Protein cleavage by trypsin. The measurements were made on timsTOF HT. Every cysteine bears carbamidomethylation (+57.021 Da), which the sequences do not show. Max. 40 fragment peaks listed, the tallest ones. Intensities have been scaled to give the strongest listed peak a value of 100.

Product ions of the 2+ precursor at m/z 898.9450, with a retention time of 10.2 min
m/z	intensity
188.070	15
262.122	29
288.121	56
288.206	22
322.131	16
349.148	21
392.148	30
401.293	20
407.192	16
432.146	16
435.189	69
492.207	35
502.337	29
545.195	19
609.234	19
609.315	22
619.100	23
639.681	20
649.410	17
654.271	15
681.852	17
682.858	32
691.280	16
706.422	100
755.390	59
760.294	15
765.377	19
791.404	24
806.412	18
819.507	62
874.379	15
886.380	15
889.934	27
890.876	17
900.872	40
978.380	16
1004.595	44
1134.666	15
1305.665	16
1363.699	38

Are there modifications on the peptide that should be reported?
Yes. What should be reported: deamidation on N6.

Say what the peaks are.
706.422 y(6), 435.189 b(4), 819.507 y(7), 755.390 y(14)²⁺, 288.121 b(3), 1004.595 y(9), 492.207 b(5), 502.337 y(4), 889.934 prec-H2O²⁺, 288.206 y(2), 401.293 y(3), 681.852 y(13)²⁺, 649.410 y(5), 1305.665 y(12), 407.192 a(4), 978.380 b(10)

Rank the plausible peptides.
DTAFGN[+0.9840]GEGQLGFTILR
Estimated confidence: strong

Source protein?
Carbohydrate binding family 6 (Cthe_3012, A3DJS9), residues 66 to 82.

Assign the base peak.
The ion y(6) gives the peak at m/z 706.422; it corresponds to the last 6 residues (GFTILR), charge 1+.

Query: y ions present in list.
y2, y3, y4, y5, y6, y7, y9, y12, y13 and y14.

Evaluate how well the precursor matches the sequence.
Since the calculated m/z is 898.9443, the error works out to +0.8 ppm.